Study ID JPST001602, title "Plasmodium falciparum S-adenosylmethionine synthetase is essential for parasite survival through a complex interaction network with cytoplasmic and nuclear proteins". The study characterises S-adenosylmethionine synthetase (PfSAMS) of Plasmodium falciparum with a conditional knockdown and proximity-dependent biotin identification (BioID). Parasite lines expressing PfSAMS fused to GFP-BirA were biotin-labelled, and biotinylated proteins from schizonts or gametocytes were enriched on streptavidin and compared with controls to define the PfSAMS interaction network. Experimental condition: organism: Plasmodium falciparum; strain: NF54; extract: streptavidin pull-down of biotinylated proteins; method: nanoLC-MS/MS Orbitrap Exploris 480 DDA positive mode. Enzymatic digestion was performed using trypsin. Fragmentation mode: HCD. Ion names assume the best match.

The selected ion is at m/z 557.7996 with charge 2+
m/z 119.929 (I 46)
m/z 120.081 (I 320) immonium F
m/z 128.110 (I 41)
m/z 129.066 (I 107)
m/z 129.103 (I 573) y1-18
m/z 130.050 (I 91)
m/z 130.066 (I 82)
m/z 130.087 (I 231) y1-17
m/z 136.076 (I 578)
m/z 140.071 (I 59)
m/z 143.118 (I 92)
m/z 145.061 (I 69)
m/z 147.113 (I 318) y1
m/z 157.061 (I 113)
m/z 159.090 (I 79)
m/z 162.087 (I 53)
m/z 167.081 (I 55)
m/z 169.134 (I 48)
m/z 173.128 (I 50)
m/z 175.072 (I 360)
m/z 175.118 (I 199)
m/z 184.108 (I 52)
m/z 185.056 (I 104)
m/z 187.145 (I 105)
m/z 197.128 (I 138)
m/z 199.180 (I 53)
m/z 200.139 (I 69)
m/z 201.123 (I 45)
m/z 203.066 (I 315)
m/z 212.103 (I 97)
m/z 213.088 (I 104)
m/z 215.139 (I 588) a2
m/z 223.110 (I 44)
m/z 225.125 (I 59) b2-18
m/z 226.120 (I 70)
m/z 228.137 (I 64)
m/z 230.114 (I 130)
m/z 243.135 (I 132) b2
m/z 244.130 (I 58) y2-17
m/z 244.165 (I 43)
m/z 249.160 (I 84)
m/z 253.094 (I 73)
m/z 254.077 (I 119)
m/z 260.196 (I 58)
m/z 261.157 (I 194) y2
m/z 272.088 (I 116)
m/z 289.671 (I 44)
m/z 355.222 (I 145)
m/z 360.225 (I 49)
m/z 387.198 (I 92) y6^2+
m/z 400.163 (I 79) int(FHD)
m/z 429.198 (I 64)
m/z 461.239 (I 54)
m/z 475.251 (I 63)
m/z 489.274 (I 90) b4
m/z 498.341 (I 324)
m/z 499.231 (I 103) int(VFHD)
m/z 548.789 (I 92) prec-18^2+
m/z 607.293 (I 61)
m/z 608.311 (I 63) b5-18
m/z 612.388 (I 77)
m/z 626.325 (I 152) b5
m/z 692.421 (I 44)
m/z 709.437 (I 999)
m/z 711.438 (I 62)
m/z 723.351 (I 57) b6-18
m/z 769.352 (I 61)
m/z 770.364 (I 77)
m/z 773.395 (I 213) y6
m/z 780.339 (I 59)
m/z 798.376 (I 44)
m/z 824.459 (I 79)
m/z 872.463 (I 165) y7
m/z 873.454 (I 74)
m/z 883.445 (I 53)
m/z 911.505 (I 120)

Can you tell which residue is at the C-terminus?
Lysine (K)

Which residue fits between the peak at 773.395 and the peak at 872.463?
It works out to 99.068, which fits valine (V) (residue mass 99.068).

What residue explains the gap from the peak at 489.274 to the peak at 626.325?
With a residue mass of 137.059, histidine (H) matches the gap of 137.051.

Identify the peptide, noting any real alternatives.
EIVFHDLNK
Conf.: firm, 99%
Apparently also in the isolation window: DSSDPNPLIR (2+, m/z 557.28): 175.118 y1; 203.066 b2; 498.341 y4; 612.388 y5; 709.437 y6; 824.459 y7